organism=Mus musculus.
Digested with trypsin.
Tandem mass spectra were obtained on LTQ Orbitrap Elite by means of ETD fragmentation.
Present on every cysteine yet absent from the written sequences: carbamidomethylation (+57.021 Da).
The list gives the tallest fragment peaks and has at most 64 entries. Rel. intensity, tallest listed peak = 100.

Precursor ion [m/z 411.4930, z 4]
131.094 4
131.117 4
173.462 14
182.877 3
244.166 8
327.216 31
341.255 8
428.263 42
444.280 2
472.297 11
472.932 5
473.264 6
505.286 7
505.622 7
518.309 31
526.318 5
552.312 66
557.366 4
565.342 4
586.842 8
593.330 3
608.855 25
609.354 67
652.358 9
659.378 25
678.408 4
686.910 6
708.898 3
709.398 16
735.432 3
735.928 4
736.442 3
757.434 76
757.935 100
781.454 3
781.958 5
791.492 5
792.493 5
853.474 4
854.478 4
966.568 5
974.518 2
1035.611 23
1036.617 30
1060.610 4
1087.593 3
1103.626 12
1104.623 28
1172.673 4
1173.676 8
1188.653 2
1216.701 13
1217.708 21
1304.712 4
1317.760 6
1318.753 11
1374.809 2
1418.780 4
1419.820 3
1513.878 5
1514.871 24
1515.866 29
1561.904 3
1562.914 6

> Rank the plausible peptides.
{"ILPMHFPLHLTVPK": 0.99}

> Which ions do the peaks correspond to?
z1	131.094
c1	131.117
y2	244.166
z3	327.216
c3	341.255
z4	428.263
y4	444.280
c4	472.297
c13^3	505.286
c13^3 13C	505.622
z9^2	518.309
c9^2	552.312
y5	557.366
z10^2	586.842
c10^2	608.855
c5	609.354
z11^2	652.358
c11^2	659.378
z6	678.408
c13^2	757.434
c13^2 13C	757.935
z7	791.492
z7+H	792.493
c7	853.474
c7 13C	854.478
c8	966.568
z9	1035.611
z9+H	1036.617
c9	1103.626
z10	1172.673
z10+H	1173.676
c10	1216.701
z11+H	1304.712
c11	1317.760
c13	1513.878

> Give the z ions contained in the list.
z1, z3, z4, z6, z7, z9, z10 and z11.

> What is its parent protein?
GRB2-associated and regulator of MAPK protein (Garem1, Q3UFT3), residues 292 to 305.